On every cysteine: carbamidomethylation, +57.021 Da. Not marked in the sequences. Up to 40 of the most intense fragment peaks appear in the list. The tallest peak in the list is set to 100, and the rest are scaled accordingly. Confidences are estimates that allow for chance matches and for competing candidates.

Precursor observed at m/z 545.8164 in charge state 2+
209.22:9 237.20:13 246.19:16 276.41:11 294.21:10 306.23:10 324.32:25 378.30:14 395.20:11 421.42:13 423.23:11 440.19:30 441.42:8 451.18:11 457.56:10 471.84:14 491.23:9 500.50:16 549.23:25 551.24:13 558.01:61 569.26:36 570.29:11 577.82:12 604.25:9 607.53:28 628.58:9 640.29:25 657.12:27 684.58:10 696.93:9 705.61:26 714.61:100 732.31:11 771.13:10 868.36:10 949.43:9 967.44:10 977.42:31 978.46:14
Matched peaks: 246.19 [y2], 378.30 [b3], 732.31 [b6], 491.23 [b4], 604.25 [b5]
Top hit: [Gln->pyro-Glu]-QEHILQIVK [95%]
Modifications: cyclisation to pyroglutamate on the N-terminus
Calculated monoisotopic mass: 1089.6182 Da
Error: +0.0 ppm
Share of listed intensity explained: 8%
Bond coverage: 5 of 8
Organism: Bacillus subtilis
Observed mass: 1089.618 Da

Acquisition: Derived from Bacillus subtilis subsp. subtilis NCIB 3610 = ATCC 6051 = DSM 10. Sample conditions: strain: NCIB 3610; material: pellicle biofilm cells; time: 32 h. Peptides were generated by digestion with trypsin. Ion dissociation was performed by HCD. MS2 resolution: low (0.5 m/z tolerance).